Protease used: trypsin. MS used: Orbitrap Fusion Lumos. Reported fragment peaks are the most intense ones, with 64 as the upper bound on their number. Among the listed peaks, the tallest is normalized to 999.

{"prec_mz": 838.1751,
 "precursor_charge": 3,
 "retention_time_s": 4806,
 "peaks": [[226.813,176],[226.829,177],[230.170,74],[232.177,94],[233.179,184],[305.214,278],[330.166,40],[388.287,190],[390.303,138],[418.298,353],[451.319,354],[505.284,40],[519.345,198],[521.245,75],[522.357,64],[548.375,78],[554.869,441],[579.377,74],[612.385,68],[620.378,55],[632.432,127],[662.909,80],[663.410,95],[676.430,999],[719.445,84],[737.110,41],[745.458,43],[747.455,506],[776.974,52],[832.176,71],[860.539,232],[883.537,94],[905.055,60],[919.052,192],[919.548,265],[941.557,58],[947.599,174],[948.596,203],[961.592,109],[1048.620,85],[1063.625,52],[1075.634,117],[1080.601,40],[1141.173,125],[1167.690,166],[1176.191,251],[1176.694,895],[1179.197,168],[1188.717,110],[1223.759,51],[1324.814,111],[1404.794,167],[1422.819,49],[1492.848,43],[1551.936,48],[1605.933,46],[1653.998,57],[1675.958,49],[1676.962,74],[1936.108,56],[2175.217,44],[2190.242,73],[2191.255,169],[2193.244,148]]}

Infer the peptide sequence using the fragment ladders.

The precursor sits at m/z 838.1751 with charge 3+, so the neutral mass is 2511.503 Da.

y series from the C-terminal end, starting value H2O + H+ (19.018):
y1 451.319: +432.301 = K(+304.21)
y2 579.377: +128.058 = Q
y3 676.430: +97.053 = P
y5 1223.759: +547.329 = possibly D + K(+304.21) (order not shown)
y6 1324.814: +101.055 = T
y8 1551.936: +227.122 = possibly A + R, or L/I + N, or Q + V (order not shown)
MH+ - last y ion: 960.57 = a stretch of undetermined residues

b ladder, starting at 1.007 for a proton, read from the N-terminus:
b1 418.298: +417.291 = L/I with the terminal +304.21
b2 519.345: +101.047 = T
b3 632.432: +113.087 = L/I
b4 747.455: +115.023 = D
b5 860.539: +113.084 = L/I
b6 961.592: +101.053 = T
b7 1075.634: +114.042 = N
b8 1188.717: +113.083 = L/I
b10 1404.794: +216.077 = possibly C + L/I, or D + T, or E + S (order not shown)

The complement of y 1223.759 lies 115.03 from b 1404.794: D
The complement of y 676.430 lies 432.29 from b 1404.794: K(+304.21)

This spectrum was matched to (+304.21)-LTLDITNLTDK(+304.21)PQK(+304.21), which has a computed mass of 2511.509 Da. The masses do not tell L from I, so that choice is not read from the ladders.

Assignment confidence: 0.99
Fragment ions: 451.319 y1, 579.377 y2, 676.430 y3, 554.869 y4²⁺, 1223.759 y5, 612.385 y5²⁺, 1324.814 y6, 662.909 y6²⁺, 719.445 y7²⁺, 1551.936 y8, 883.537 y10²⁺, 418.298 b1, 519.345 b2, 632.432 b3, 747.455 b4, 860.539 b5, 961.592 b6, 1075.634 b7, 1188.717 b8, 1404.794 b10, 919.052 b11²⁺, 390.303 a1, 832.176 precursor-H2O³⁺, 330.166 int TLD, 305.214 intact tag, 663.410 y6²⁺ isotope, 919.548 b11²⁺ isotope